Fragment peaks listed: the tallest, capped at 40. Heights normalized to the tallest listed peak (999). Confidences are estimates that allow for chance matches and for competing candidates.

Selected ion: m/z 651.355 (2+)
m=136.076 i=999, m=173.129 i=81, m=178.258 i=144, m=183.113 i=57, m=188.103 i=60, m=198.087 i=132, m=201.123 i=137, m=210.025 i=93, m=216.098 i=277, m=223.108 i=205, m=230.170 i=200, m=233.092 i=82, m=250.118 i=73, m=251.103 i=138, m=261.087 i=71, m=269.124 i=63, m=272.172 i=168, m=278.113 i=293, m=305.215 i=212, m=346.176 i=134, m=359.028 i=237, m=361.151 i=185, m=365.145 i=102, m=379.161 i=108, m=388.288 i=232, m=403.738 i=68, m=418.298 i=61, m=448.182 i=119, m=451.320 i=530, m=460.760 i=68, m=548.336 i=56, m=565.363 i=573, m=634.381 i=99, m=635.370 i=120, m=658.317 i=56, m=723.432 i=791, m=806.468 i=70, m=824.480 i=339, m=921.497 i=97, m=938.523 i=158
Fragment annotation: 136.076 imm(Y), 173.129 a2, 183.113 b2-H2O, 188.103 int NT-CO, 198.087 int NT-H2O, 201.123 b2, 216.098 int NT, 223.108 int SY-CO, 233.092 int SY-H2O, 250.118 int YN-CO, 251.103 int SY, 278.113 int YN, 305.215 cleaved tag, 346.176 b3-H2O, 361.151 int YNT-H2O, 365.145 int SYN, 379.161 int YNT, 403.738 y5-H2O^2, 451.320 y1, 460.760 y6-H2O^2, 548.336 y2-NH3, 565.363 y2, 634.381 y3-H2O, 635.370 y3-NH3, 723.432 y4, 806.468 y5-H2O, 824.480 y5, 921.497 y6-NH3, 938.523 y6
Putative peptide: LSYNTASNK(tmtpro)
Match probability: 99%
Calculated mass: 1300.6948 Da | Explained intensity: 81% | Protein: Large ribosomal subunit protein eL34 (Rpl34, Q9D1R9) | Taxon: Mus musculus | Precursor neutral mass: 1300.695 Da

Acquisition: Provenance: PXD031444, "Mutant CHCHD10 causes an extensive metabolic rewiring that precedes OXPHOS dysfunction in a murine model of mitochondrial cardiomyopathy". Taxon: Mus musculus. Conditions of this sample: material: heart. Digestion of the proteins employed trypsin. Instrument: Orbitrap Fusion Lumos; fragmentation: HCD.